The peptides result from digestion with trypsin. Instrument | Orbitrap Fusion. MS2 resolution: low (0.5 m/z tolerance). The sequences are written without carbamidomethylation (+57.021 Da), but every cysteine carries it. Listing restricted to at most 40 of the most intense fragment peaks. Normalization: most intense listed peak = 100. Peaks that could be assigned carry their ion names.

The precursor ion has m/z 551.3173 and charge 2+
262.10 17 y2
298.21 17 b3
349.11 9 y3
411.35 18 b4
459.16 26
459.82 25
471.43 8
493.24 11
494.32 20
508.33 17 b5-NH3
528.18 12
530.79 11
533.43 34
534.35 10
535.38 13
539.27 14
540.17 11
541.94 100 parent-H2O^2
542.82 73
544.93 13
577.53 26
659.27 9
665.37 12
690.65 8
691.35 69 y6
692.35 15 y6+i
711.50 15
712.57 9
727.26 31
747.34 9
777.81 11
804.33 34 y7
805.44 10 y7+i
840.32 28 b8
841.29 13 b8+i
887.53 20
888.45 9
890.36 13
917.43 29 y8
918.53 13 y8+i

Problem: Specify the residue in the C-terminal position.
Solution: Arginine (R)

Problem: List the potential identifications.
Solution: ALLINDLSSR
Confidence: 99%
Lower-ranked matches: none

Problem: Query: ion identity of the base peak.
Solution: The peak at m/z 541.94 is assigned to parent-H2O^2, which represents the whole peptide after loss of water.

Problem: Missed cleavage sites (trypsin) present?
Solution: Missed cleavages: none.